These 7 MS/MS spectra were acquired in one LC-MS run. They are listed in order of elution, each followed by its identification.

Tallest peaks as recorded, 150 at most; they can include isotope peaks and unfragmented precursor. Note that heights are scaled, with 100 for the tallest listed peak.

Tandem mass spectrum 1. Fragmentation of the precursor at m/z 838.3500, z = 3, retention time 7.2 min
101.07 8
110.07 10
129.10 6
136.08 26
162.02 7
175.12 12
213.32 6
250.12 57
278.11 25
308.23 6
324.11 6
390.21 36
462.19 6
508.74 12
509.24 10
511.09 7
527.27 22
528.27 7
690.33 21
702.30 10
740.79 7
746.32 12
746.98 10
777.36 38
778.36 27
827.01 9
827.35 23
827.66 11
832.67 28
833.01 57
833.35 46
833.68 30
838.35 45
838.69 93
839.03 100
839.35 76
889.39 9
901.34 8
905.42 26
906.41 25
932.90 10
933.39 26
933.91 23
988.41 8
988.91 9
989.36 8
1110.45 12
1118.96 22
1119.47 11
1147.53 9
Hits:
#1 NYDQQHDSYSQNQQSYHSQR, probability 90%
Error: -4.2 ppm
Intensity explained: 51%
From protein: TATA-binding protein-associated factor 2N (TAF15, Q92804)
Neutral mass: 2512.028 Da
What each peak is: [(250.12, "a2"), (833.01, "parent-NH3^3+ iso1"), (833.35, "parent-NH3^3+ iso2"), (838.35, "parent^3+"), (777.36, "y6"), (390.21, "y3"), (833.68, "parent-NH3^3+ iso3"), (832.67, "parent-NH3^3+"), (778.36, "y6 iso1"), (905.42, "y7"), (136.08, "immonium Y"), (278.11, "b2"), (527.27, "y4"), (690.33, "y5"), (175.12, "y1"), (932.90, "y15^2+"), (110.07, "immonium H"), (1147.53, "y9"), (988.91, "y16-NH3^2+ iso1"), (901.34, "b7"), (101.07, "immonium Q"), (988.41, "y16-NH3^2+"), (740.79, "b12^2+"), (528.27, "y4 iso1")]

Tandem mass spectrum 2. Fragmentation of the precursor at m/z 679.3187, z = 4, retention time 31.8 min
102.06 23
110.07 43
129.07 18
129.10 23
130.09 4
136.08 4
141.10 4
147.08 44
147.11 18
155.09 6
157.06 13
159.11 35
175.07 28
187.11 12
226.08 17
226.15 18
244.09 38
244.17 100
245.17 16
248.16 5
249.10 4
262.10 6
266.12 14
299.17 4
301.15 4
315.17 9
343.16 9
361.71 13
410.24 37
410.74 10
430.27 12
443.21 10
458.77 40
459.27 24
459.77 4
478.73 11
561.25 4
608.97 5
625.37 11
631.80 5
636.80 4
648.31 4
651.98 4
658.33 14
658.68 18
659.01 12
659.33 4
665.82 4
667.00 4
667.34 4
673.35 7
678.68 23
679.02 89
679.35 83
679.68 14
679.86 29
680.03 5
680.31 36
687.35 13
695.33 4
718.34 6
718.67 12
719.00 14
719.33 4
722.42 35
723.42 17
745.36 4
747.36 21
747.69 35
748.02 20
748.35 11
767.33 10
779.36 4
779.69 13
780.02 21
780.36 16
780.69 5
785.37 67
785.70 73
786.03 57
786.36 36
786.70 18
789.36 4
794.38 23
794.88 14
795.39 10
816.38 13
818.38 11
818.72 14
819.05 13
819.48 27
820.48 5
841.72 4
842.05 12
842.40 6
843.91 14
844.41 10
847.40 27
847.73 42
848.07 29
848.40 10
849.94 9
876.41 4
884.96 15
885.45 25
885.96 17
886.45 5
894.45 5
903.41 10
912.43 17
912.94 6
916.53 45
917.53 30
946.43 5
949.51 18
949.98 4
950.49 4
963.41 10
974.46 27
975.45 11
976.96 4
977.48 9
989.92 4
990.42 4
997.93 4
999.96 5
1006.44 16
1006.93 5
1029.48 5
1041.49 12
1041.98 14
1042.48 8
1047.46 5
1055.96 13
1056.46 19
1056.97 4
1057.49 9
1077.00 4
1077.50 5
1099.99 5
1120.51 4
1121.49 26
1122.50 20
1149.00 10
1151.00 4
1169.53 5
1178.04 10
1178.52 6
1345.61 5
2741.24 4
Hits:
#1 SSSVNSAEEHVASTNEGREPTDSVPK, probability 99%
Error: +1.1 ppm
Intensity explained: 43%
From protein: DNA excision repair protein ERCC-5 (ERCC5, P28715)
Neutral mass: 2713.246 Da
What each peak is: [(244.17, "y2"), (785.70, "y22^3+ iso1"), (785.37, "y22^3+"), (786.03, "y22^3+ iso2"), (147.08, "a2"), (110.07, "immonium H"), (847.73, "y24^3+ iso1"), (244.09, "b3-H2O"), (786.36, "y22^3+ iso3"), (747.69, "y21^3+ iso1"), (848.07, "y24^3+ iso2"), (175.07, "b2"), (847.40, "y24^3+"), (129.10, "y1-H2O"), (794.38, "y15^2+"), (102.06, "immonium E"), (747.36, "y21^3+"), (748.02, "y21^3+ iso2"), (226.15, "y2-H2O"), (147.11, "y1"), (912.43, "y17^2+"), (245.17, "y2 iso1"), (719.00, "y20^3+ iso2"), (794.88, "y15^2+ iso1"), (843.91, "y16^2+"), (818.72, "y23^3+ iso1"), (157.06, "b2-H2O"), (819.05, "y23^3+ iso2"), (430.27, "y4"), (718.67, "y20^3+ iso1"), (1041.49, "y19^2+"), (818.38, "y23^3+"), (748.35, "y21^3+ iso3"), (844.41, "y16^2+ iso1"), (848.40, "y24^3+ iso3"), (795.39, "y15^2+ iso2"), (343.16, "b4-H2O"), (912.94, "y17^2+ iso1"), (262.10, "b3"), (718.34, "y20^3+"), (1077.50, "y20^2+ iso1"), (976.96, "y18^2+"), (1077.00, "y20^2+"), (876.41, "y25^3+"), (719.33, "y20^3+ iso3"), (1120.51, "y21^2+"), (130.09, "y1-NH3"), (301.15, "int(SVN)")]

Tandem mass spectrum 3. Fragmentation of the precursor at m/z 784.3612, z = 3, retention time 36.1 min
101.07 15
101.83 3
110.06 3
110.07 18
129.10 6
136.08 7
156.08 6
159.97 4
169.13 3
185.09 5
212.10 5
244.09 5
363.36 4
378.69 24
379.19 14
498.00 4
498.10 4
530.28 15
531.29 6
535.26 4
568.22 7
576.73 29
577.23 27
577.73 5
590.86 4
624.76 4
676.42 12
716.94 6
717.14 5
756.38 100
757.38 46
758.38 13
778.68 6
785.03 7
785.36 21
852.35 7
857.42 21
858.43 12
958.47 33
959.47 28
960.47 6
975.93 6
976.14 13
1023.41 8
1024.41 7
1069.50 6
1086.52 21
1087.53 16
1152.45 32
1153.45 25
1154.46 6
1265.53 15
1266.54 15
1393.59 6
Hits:
#1 VNEHEQDGNELQTTPEFRAH, probability 90%
Error: +1.9 ppm
Intensity explained: 84%
From protein: Protein CUSTOS (CUSTOS, Q96C57)
Neutral mass: 2350.062 Da
What each peak is: [(756.38, "y6"), (757.38, "y6 iso1"), (958.47, "y8"), (1152.45, "b10"), (576.73, "b10^2+"), (959.47, "y8 iso1"), (577.23, "b10^2+ iso1"), (1153.45, "b10 iso1"), (378.69, "y6^2+"), (1086.52, "y9"), (857.42, "y7"), (110.07, "immonium H"), (1087.53, "y9 iso1"), (530.28, "y4"), (101.07, "immonium Q"), (1265.53, "b11"), (1266.54, "b11 iso1"), (379.19, "y6^2+ iso1"), (758.38, "y6 iso2"), (858.43, "y7 iso1"), (1023.41, "b9"), (1024.41, "b9 iso1"), (852.35, "b7"), (568.22, "b10-NH3^2+"), (1393.59, "b12"), (975.93, "b17-H2O^2+"), (531.29, "y4 iso1"), (1069.50, "y9-NH3"), (778.68, "parent-NH3^3+"), (156.08, "y1"), (960.47, "y8 iso2"), (1154.46, "b10 iso2"), (244.09, "int(NE)"), (577.73, "b10^2+ iso2"), (624.76, "b11-NH3^2+")]

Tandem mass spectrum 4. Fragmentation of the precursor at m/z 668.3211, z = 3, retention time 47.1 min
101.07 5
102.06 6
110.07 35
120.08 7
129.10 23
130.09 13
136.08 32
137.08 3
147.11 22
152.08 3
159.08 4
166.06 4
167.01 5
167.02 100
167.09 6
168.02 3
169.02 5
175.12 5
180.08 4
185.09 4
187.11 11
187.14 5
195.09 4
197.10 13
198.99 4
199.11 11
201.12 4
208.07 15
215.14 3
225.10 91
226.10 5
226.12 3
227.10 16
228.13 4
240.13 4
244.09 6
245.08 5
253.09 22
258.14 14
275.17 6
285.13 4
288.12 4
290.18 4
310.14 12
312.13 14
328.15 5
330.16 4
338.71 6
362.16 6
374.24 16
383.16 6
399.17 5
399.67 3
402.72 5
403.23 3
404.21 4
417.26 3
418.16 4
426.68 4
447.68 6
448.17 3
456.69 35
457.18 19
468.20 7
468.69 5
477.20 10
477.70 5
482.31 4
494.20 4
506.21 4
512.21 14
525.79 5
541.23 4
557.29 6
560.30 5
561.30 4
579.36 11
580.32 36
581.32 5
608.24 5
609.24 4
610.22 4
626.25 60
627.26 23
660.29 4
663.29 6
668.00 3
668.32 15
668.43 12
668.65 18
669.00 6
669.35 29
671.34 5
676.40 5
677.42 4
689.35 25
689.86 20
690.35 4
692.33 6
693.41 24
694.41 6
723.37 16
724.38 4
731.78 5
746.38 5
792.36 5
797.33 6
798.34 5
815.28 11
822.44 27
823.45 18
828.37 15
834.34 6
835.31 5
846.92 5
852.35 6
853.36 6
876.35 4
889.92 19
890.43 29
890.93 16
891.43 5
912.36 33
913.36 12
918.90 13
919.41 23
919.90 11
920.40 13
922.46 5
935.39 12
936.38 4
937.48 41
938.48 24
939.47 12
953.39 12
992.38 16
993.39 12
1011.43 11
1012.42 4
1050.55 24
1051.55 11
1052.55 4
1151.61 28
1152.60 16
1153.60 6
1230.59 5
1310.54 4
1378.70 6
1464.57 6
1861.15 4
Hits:
#1 SHSAENPETLDEIYNRK, probability 99%
Error: +1.1 ppm
Intensity explained: 56%
From protein: Serine-protein kinase ATM (ATM, Q13315)
Neutral mass: 2001.941 Da
What each peak is: [(225.10, "b2"), (626.25, "b6"), (937.48, "y7"), (580.32, "y4"), (110.07, "immonium H"), (136.08, "immonium Y"), (890.43, "y15^2+ iso1"), (1151.61, "y9"), (822.44, "y6"), (689.35, "y11^2+"), (938.48, "y7 iso1"), (1050.55, "y8"), (693.41, "y5"), (627.26, "b6 iso1"), (129.10, "y1-H2O"), (147.11, "y1"), (689.86, "y11^2+ iso1"), (889.92, "y15^2+"), (668.65, "parent^3+ iso1"), (823.45, "y6 iso1"), (890.93, "y15^2+ iso2"), (227.10, "int(PE)"), (668.32, "parent^3+"), (312.13, "b3"), (512.21, "b5"), (130.09, "y1-NH3"), (197.10, "a2"), (310.14, "int(PET-H2O)"), (935.39, "b9-H2O"), (939.47, "y7 iso2"), (953.39, "b9"), (199.11, "int(PE-CO)"), (1051.55, "y8 iso1"), (477.20, "b9^2+"), (468.20, "b9-H2O^2+"), (244.09, "int(EN)"), (362.16, "b7^2+"), (694.41, "y5 iso1"), (834.34, "b8-H2O"), (853.36, "b8 iso1"), (852.35, "b8"), (383.16, "b4"), (102.06, "immonium E"), (226.10, "b2 iso1"), (746.38, "y12^2+"), (468.69, "b9-H2O^2+ iso1"), (402.72, "y6-H2O^2+"), (187.14, "int(TL-CO)"), (328.15, "int(PET)"), (477.70, "b9^2+ iso1"), (525.79, "y8^2+"), (891.43, "y15^2+ iso3"), (581.32, "y4 iso1"), (835.31, "b8-NH3"), (245.08, "int(DE)"), (608.24, "b6-H2O"), (494.20, "b5-H2O"), (288.12, "int(SAE)"), (159.08, "int(SA)"), (1052.55, "y8 iso2"), (609.24, "b6-NH3"), (936.38, "b9-NH3"), (1310.54, "b12"), (330.16, "int(TLD)"), (426.68, "b8^2+"), (418.16, "b8-NH3^2+"), (417.26, "y3"), (215.14, "int(TL)"), (137.08, "immonium Y iso1")]

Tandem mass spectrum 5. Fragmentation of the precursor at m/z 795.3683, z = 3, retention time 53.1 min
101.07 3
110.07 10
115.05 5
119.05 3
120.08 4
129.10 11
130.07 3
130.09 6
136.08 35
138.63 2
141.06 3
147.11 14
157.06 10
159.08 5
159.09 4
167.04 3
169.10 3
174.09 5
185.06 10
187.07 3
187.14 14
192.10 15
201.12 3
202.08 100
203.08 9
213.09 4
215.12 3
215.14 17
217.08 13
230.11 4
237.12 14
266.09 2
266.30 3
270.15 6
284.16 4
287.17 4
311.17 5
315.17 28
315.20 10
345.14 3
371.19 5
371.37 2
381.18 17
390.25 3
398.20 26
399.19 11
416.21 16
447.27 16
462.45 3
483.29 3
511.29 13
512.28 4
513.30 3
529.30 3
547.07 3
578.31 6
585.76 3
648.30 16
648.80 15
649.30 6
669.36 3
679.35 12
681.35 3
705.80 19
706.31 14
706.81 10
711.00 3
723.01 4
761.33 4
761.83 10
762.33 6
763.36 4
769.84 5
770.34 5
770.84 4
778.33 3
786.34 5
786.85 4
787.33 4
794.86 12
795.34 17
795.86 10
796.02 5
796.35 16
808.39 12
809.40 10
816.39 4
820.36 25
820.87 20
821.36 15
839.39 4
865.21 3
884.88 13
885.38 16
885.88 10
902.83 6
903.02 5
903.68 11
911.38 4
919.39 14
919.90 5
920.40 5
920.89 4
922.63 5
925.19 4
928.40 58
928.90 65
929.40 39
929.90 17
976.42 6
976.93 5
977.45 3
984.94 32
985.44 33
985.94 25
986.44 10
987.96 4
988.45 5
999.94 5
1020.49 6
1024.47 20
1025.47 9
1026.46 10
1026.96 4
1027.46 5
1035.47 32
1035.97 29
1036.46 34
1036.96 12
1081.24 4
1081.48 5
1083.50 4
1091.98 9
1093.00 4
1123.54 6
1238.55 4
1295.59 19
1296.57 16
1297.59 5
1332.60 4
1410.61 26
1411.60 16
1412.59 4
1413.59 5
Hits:
#1 SNLTLSETQN(deam)GDVSEETMGSRK, probability 99%
Error: +0.9 ppm
Intensity explained: 65%
From protein: ATP-dependent RNA helicase DDX18 (DDX18, Q9NVP1)
Neutral mass: 2383.083 Da
What each peak is: [(202.08, "b2"), (928.90, "y17^2+ iso1"), (928.40, "y17^2+"), (929.40, "y17^2+ iso2"), (985.44, "y18^2+ iso1"), (984.94, "y18^2+"), (1035.47, "y19^2+"), (1035.97, "y19^2+ iso1"), (315.17, "b3"), (1410.61, "y13"), (398.20, "b4-H2O"), (820.36, "y15^2+"), (985.94, "y18^2+ iso2"), (820.87, "y15^2+ iso1"), (1024.47, "y9"), (705.80, "y13^2+"), (1295.59, "y12"), (215.14, "int(LT)"), (929.90, "y17^2+ iso3"), (885.38, "y16^2+ iso1"), (416.21, "b4"), (648.30, "y12^2+"), (447.27, "y4"), (821.36, "y15^2+ iso2"), (648.80, "y12^2+ iso1"), (919.39, "y17-H2O^2+"), (147.11, "y1"), (187.14, "int(LT-CO)"), (884.88, "y16^2+"), (217.08, "int(SE)"), (511.29, "b5-H2O"), (808.39, "y7"), (679.35, "y6"), (129.10, "y1-H2O"), (399.19, "b4-NH3"), (885.88, "y16^2+ iso2"), (986.44, "y18^2+ iso3"), (809.40, "y7 iso1"), (185.06, "b2-NH3"), (1026.46, "y19-H2O^2+"), (203.08, "b2 iso1"), (1025.47, "y9 iso1"), (649.30, "y12^2+ iso2"), (1123.54, "y10"), (130.09, "y1-NH3"), (578.31, "y5"), (976.42, "y18-NH3^2+"), (1027.46, "y19-H2O^2+ iso2"), (769.84, "y14^2+"), (174.09, "a2"), (976.93, "y18-NH3^2+ iso1"), (770.34, "y14^2+ iso1"), (761.33, "y14-NH3^2+"), (1026.96, "y19-H2O^2+ iso1"), (1083.50, "y20-NH3^2+"), (287.17, "a3"), (230.11, "int(TQ)"), (770.84, "y14^2+ iso2"), (201.12, "int(LS)"), (345.14, "int(TQN(deam))"), (390.25, "y3"), (101.07, "immonium Q"), (529.30, "b5")]

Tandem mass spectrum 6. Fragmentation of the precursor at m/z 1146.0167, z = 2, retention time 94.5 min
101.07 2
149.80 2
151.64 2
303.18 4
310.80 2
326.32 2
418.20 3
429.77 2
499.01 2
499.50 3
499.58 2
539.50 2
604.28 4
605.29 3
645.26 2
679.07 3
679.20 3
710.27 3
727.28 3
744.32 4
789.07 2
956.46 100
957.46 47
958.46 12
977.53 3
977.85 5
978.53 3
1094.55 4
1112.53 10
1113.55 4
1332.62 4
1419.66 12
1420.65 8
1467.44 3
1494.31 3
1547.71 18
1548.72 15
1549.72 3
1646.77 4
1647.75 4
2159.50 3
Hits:
#1 AENNSEVGASGYGVPGPTWDRGA, probability 90%
Error: -2.7 ppm
Intensity explained: 77%
From protein: ATP-dependent RNA helicase A (DHX9, Q08211)
Neutral mass: 2290.019 Da
What each peak is: [(956.46, "y9"), (957.46, "y9 iso1"), (1547.71, "y16"), (1548.72, "y16 iso1"), (1419.66, "y14"), (1112.53, "y11"), (1420.65, "y14 iso1"), (604.28, "y5"), (1646.77, "y17"), (303.18, "y3"), (1094.55, "y11-H2O"), (1332.62, "y13"), (744.32, "b7"), (1549.72, "y16 iso2"), (727.28, "b7-NH3"), (605.29, "y5 iso1"), (418.20, "y4"), (645.26, "b6")]

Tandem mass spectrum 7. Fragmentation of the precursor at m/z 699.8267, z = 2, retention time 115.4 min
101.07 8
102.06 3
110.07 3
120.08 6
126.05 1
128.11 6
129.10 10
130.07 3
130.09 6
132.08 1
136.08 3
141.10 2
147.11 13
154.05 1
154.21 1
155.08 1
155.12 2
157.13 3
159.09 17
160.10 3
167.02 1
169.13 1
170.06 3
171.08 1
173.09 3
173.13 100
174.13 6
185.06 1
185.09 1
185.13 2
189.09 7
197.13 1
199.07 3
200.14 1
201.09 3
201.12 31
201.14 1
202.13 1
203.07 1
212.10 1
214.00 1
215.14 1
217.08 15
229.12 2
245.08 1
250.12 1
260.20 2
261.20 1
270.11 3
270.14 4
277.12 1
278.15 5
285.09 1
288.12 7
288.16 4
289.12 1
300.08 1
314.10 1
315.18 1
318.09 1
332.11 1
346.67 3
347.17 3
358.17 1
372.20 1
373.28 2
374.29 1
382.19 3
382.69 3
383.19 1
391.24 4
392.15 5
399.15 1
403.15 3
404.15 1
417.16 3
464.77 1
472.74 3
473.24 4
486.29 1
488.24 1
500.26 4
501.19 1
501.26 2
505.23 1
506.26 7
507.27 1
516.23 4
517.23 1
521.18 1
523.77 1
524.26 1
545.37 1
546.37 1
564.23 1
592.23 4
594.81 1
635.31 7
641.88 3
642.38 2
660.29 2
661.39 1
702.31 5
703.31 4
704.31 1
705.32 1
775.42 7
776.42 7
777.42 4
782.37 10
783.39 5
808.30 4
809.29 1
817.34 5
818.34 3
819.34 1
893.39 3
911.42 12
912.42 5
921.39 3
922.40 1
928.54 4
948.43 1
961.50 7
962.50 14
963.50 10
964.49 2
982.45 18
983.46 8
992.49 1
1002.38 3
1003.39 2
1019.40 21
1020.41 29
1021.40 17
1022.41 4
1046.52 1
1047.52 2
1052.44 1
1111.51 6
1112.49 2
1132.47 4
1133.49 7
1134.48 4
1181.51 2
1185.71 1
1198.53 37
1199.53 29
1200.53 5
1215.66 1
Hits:
#1 TVSEAEFEDIMK, probability 99%
Error: +0.3 ppm
Intensity explained: 54%
From protein: Cleavage and polyadenylation specificity factor subunit 7 (CPSF7, Q8N684)
Neutral mass: 1397.639 Da
What each peak is: [(173.13, "a2"), (1198.53, "y10"), (201.12, "b2"), (1199.53, "y10 iso1"), (982.45, "y8"), (217.08, "int(SE)"), (147.11, "y1"), (911.42, "y7"), (782.37, "y6"), (129.10, "y1-H2O"), (983.46, "y8 iso1"), (189.09, "int(SE-CO)"), (506.26, "y4"), (288.12, "int(SEA)"), (635.31, "y5"), (1111.51, "y9"), (174.13, "a2 iso1"), (120.08, "immonium F"), (130.09, "y1-NH3"), (1200.53, "y10 iso2"), (912.42, "y7 iso1"), (278.15, "y2"), (392.15, "int(FED)"), (391.24, "y3"), (288.16, "b3"), (270.14, "b3-H2O"), (270.11, "int(SEA-H2O)"), (417.16, "int(SEAE)"), (102.06, "immonium E"), (893.39, "b8"), (201.09, "int(EA)"), (173.09, "int(EA-CO)"), (199.07, "int(SE-H2O)"), (229.12, "int(DI)"), (1181.51, "y10-NH3"), (488.24, "b5"), (202.13, "b2 iso1"), (289.12, "int(SEA) iso1"), (245.08, "int(ED)"), (521.18, "int(EFED)"), (277.12, "int(EF)"), (505.23, "int(FEDI)")]

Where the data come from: Organism(s): Homo sapiens. Sample conditions: method: Q Exactive, LC-MS/MS. Fragmentation: HCD.